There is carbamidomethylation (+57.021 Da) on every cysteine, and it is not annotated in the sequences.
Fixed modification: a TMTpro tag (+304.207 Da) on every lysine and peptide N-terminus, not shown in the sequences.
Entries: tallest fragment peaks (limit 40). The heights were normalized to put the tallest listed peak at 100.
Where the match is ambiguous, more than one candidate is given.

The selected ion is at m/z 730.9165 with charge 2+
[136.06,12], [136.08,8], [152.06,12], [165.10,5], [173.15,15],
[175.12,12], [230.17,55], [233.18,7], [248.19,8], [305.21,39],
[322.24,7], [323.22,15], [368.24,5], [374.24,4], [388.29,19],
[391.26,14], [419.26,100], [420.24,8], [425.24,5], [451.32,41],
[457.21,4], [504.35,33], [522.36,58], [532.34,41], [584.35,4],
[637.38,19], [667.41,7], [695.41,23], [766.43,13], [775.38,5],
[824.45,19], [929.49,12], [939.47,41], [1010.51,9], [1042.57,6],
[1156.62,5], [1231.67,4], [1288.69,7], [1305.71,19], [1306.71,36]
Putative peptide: NIYEDAK (prob. 99%)
PTMs: only the fixed ones
Monoisotopic mass: 1459.8168 Da
Precursor error: +1.1 ppm
Explained intensity: 64%
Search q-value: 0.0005
Protein match: Neutrophilic granule protein (Ngp, O08692)
Position in protein: 150-156
Protein's organism: Mus musculus
Neutral mass: 1459.818 Da
Labelled peaks:
y1 451.32
y2 522.36
y3 637.38
y4 766.43
y5 929.49
y6 1042.57
b1 419.26
b2 532.34
b3 695.41
b4 824.45
b5 939.47
b6 1010.51
a1 391.26
a2 504.35
a3 667.41
imm. Y 136.08
cleaved tag 305.21

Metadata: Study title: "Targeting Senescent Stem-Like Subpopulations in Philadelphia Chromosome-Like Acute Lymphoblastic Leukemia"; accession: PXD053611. Sample from Mus musculus. Experimental condition: run type: fraction series; material: leukemia cells from xenograft; health: CRLF2-rearranged Ph-like B-cell acute lymphoblastic leukemia; treatment: ruxolitinib in vivo; extract: TiO2 phosphopeptide enrichment; mixed channels: ruxolitinib 0, 3, 7, 28, 56 days in two xenograft models; fraction: 15. Protease used: trypsin. The instrument in this experiment was Q Exactive HF; ions were fragmented by HCD.